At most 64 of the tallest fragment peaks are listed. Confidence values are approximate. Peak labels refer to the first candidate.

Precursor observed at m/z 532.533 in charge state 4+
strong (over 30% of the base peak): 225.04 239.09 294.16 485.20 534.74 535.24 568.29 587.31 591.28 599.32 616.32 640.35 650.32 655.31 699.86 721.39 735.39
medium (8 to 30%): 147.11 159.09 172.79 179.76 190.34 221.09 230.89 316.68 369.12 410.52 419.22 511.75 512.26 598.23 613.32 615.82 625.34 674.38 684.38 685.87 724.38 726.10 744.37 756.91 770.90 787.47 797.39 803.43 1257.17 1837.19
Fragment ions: 147.11 is y1 +K, 419.22 is y4 +TGN, 587.31 is y6 +PA, 294.16 is y6²⁺, 613.32 is y13²⁺, 744.37 is y15²⁺ +YV, 640.35 is b5, 615.82 is b10²⁺, 699.86 is b12²⁺ +PA, 735.39 is b13²⁺ +A, 770.90 is b14²⁺ +A, 159.09 is W immonium, 616.32 is b10²⁺+i
Candidate: SRPIWYVGRDPAAAPATGNK 90%
Monoisotopic mass: 2126.1021 Da
Cleavages seen: 8 of 19
Cleavage: one end was not made by the enzyme
Order taken from the database: S1-W5, Y6-V7, G8-D10, P11-A12, P15-A16, T17-N19

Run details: Origin (species): Mus musculus. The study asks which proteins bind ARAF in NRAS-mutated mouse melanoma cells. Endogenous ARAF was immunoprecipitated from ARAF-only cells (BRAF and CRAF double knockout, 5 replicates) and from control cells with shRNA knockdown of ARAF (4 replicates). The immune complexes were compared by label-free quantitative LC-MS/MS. Experimental condition: strain: NRAS-mutated mouse melanoma cells; material: cultured melanoma cells; medium: HAM F-12 with 10% fetal bovine serum; extract: anti-ARAF immunoprecipitation, on-bead tryptic digest. Digestion: trypsin. MS instrument: Q Exactive HF-X | fragmentation: HCD.